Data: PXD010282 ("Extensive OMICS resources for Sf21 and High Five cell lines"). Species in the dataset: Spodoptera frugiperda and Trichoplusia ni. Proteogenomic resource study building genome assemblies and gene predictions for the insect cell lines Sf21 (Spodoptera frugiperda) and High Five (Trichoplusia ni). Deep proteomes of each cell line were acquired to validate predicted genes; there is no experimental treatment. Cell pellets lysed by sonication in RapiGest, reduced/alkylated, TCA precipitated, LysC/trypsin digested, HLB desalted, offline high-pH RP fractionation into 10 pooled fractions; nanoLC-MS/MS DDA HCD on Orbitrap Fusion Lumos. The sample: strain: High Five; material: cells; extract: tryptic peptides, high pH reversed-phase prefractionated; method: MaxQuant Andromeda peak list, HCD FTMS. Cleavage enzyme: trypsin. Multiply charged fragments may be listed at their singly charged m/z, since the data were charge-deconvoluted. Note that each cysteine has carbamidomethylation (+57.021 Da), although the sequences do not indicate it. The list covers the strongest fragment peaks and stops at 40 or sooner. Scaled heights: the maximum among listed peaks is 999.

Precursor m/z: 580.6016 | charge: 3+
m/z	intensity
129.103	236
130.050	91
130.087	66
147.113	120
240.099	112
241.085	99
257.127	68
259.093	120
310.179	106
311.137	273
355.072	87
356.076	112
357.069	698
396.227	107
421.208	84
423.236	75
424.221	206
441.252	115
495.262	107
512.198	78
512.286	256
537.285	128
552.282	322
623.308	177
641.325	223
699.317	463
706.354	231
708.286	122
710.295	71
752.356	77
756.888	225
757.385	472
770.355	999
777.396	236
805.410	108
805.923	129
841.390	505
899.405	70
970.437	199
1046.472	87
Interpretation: QQALAEEEAAM(ox)NQYK
Estimated confidence: high
Close rivals: none in contention
Molecular formula: C72H114N20O28S; Calculated mass: 1738.7832 Da; Bond coverage: 11 of 14; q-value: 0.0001; Stretches of unproven order: A3-L4, N12-Q13
Ions assigned:
147.113,y1
310.179,y2
552.282,y4
699.317,y5
841.390,y7
257.127,b2
441.252,b4
512.286,b5
641.325,b6
770.355,b7
899.405,b8
970.437,b9
129.103,y1-H2O
130.087,y1-NH3
421.208,y3-NH3
706.354,y6-CH4SO
777.396,y7-CH4SO
240.099,b2-NH3
311.137,b3-NH3
423.236,b4-H2O
424.221,b4-NH3
495.262,b5-NH3
623.308,b6-H2O
752.356,b7-H2O
241.085,int EE-H2O
259.093,int EE